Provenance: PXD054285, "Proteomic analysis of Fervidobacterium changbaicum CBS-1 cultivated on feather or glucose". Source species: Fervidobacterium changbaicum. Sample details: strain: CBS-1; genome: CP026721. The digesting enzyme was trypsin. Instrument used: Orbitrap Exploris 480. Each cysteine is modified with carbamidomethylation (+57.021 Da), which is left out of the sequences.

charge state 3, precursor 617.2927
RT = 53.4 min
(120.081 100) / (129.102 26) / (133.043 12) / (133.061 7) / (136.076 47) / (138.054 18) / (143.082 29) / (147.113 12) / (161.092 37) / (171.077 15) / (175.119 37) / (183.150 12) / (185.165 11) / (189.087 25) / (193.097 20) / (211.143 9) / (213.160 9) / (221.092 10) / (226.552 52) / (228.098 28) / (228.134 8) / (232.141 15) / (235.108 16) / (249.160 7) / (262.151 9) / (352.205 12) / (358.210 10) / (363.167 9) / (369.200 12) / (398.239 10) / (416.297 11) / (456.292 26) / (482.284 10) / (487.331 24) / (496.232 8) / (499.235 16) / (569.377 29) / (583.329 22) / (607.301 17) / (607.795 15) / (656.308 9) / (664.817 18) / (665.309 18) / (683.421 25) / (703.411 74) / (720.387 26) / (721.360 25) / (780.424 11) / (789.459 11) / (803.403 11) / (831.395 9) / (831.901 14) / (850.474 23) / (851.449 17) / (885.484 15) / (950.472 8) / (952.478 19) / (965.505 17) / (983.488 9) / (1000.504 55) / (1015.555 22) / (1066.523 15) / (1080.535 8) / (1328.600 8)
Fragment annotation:
  175.119 y1 +R
  232.141 y2 +G
  369.200 y3 +H
  482.284 y4 +L
  583.329 y5 +T
  720.387 y6 +H
  952.478 y8 +TM
  1066.523 y9 +N
  607.301 y10²⁺ +F
  1328.600 y11 +D
  664.817 y11²⁺
  721.360 y12²⁺ +L
  831.395 y14²⁺ +GY
  189.087 b2 +ST
  656.308 y11-NH3²⁺
  171.077 b2-H2O
  228.098 b3-H2O
  161.092 a2
  363.167 FNT internal
  120.081 F immonium
  136.076 Y immonium
  831.901 y14²⁺+i
Rank 1: STGYLDFNTMHTLHGR [very strong, 99%]
Mods: none | Share of listed intensity explained: 41% | Bonds covered: 12 of 15 | Stretches of unproven order: S1-T2, G3-Y4, T9-M10
Likely interfering peptide: TRVVLNSDDFSEALKR, 3+, precursor 617.33. Ions: y3 416.297, b4 456.292, b5 569.377, b6 683.421, y6 703.411, y7 850.474, b8 885.484, y8 965.505, b9 1000.504, y9 1080.535